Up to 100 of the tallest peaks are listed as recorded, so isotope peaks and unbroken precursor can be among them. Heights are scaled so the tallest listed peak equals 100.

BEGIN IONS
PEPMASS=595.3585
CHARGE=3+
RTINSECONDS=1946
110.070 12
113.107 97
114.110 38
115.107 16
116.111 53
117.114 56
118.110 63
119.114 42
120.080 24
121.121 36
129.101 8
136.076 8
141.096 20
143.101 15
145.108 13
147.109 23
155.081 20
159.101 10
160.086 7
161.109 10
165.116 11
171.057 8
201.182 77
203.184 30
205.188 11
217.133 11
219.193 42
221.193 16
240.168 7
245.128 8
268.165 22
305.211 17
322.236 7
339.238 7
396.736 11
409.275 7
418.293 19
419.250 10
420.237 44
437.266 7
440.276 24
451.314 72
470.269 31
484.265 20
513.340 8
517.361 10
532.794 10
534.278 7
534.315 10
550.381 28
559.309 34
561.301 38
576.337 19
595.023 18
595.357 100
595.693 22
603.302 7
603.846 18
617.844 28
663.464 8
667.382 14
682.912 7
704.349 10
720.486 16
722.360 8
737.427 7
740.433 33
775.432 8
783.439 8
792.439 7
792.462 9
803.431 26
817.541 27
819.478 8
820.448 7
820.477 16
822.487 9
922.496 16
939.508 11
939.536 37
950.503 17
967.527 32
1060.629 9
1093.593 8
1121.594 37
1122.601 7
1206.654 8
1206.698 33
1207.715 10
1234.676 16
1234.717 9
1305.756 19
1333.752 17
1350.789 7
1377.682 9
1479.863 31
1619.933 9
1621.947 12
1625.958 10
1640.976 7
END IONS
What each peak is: 113.107 reporter ion | 114.110 reporter ion | 115.107 reporter ion | 116.111 reporter ion | 117.114 reporter ion | 118.110 reporter ion | 119.114 reporter ion | 121.121 reporter ion | 268.165 int(PGL) | 305.211 intact tag | 409.275 y5²⁺ | 420.237 b1 | 451.314 y1 | 484.265 b5²⁺ | 532.794 b6²⁺ | 550.381 y2 | 559.309 b2-NH3 | 561.301 b7²⁺ | 576.337 b2 | 595.357 precursor³⁺ | 595.693 precursor³⁺ 13C | 617.844 b8²⁺ | 663.464 y3 | 667.382 b9²⁺ | 682.912 y9²⁺ | 720.486 y4 | 792.462 a4 | 803.431 b4-NH3 | 817.541 y5 | 820.448 b4 | 939.536 a5 | 950.503 b5-NH3 | 967.527 b5 | 1121.594 b7 | 1122.601 b7 13C | 1234.676 b8 | 1305.756 a9 | 1333.752 b9
Proposed peptide: (+304.21)-DRPFFPGLVK(+304.21) - 0.99
PTMs: an iTRAQ 8-plex tag on the N-terminus and an iTRAQ 8-plex tag on K10
Formula: C71[13C]14H134N20[15N]2O19
Theoretical neutral mass: 1783.0606 Da
Bond coverage: 8 of 9
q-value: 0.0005

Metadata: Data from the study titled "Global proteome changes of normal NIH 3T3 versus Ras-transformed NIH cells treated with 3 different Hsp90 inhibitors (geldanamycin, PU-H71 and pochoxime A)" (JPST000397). Origin (species): Mus musculus. An isogenic pair of normal and Ras-transformed NIH-3T3 mouse fibroblasts was used to test how three chemically different Hsp90 inhibitors (geldanamycin, PU-H71, pochoxime A) change the proteome, and whether transformed cells are more sensitive. Cells were treated at IC25 doses or with DMSO for 24 h, and the eight conditions were multiplexed with iTRAQ 8-plex in three biological experiments, each fractionated before LC-MS/MS. Sample conditions: material: cultured fibroblast cells; time: 24 h treatment; medium: DMEM with 10% fetal bovine serum; mixed in run: normal NIH-3T3 and Ras-transformed NIH-3T3 cells treated with vehicle (DMSO), geldanamycin, PU-H71 or pochoxime A. Enzyme: trypsin. MS/MS acquired on TripleTOF 5600.